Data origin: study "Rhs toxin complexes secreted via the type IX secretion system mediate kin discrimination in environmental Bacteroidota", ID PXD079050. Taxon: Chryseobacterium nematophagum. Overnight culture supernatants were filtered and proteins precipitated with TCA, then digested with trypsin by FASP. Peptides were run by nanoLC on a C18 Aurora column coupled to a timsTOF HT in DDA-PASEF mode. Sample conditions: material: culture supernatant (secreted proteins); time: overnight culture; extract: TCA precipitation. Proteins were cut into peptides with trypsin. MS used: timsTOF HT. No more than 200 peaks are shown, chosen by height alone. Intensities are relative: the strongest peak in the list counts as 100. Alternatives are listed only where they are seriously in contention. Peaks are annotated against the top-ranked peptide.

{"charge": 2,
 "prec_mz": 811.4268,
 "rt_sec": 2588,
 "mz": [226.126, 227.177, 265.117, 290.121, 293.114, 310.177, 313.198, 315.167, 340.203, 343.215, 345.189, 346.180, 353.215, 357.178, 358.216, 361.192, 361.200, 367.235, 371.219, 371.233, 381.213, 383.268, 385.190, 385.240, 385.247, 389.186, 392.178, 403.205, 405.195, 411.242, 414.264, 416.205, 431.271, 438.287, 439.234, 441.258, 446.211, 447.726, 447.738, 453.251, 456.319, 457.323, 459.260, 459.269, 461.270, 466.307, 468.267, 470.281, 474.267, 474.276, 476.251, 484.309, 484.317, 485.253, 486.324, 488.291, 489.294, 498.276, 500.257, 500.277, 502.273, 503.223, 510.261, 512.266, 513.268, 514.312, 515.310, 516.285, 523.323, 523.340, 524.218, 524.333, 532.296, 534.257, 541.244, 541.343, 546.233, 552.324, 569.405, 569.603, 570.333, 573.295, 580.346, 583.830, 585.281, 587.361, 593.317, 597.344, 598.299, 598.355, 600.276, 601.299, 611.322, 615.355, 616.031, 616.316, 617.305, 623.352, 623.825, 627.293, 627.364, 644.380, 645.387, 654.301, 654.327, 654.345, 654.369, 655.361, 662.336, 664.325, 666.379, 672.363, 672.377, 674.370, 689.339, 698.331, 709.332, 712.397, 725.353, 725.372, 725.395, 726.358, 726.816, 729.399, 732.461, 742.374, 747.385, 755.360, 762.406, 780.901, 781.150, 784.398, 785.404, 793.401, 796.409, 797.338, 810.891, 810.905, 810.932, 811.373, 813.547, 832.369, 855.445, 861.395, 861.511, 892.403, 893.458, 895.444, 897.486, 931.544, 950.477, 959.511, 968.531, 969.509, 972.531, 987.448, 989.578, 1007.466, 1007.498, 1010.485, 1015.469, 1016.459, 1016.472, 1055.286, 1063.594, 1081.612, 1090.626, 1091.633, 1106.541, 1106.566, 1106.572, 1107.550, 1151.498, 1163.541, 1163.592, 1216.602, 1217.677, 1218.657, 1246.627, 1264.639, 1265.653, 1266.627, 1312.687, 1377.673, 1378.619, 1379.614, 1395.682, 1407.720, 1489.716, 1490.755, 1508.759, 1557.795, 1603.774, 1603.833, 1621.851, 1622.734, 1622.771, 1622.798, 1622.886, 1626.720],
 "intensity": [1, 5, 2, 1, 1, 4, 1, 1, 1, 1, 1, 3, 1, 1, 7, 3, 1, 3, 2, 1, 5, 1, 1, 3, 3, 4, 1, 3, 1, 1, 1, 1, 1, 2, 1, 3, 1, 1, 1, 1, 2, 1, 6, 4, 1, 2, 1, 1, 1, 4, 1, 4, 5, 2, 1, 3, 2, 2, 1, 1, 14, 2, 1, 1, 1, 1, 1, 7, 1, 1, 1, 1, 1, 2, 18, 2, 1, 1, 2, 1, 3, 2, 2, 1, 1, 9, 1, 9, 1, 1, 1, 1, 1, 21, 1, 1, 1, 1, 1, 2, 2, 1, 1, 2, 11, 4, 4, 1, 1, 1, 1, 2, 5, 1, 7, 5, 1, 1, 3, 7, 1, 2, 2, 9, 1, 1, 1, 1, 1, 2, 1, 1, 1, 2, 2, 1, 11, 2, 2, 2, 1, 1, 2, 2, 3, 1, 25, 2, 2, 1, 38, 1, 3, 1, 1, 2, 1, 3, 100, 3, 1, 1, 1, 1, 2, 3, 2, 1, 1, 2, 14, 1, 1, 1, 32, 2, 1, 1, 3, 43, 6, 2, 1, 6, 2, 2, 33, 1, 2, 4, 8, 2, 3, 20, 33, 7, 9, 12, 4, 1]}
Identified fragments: 310.177 y2, 381.213 y3, 541.244 y4, 654.327 y5, 725.372 y6, 796.409 y7, 893.458 y8, 950.477 y9, 1007.498 y10, 1106.566 y11, 1163.592 y12, 1264.639 y13, 1395.682 y14, 1508.759 y15, 227.177 b2, 358.216 b3, 459.260 b4, 516.285 b5, 615.355 b6, 672.377 b7, 729.399 b8, 897.486 b10, 968.531 b11, 1081.612 b12, 1312.687 b14, 524.218 y4-NH3, 1246.627 y13-H2O, 623.825 y13-H2O²⁺, 1377.673 y14-H2O, 689.339 y14-H2O²⁺, 1490.755 y15-H2O, 340.203 b3-H2O, 441.258 b4-H2O, 498.276 b5-H2O, 597.344 b6-H2O, 654.369 b7-H2O, 1063.594 b12-H2O, 431.271 a4, 488.291 a5, 587.361 a6, 644.380 a7, 1621.851 parent, 315.167 internal TGVG, 346.180 internal LMT, 389.186 internal MTGV, 403.205 internal LMTG, 489.294 a5 iso1, 1265.653 y13 iso1
Putative peptide: ILMTGVGGPAAIC[Carbamidomethyl]AYK
Probability correct: 99%
Other contenders: -
Theoretical neutral mass: 1620.8368 Da | Share of listed intensity explained: 62% | Bonds covered: 14 of 15 | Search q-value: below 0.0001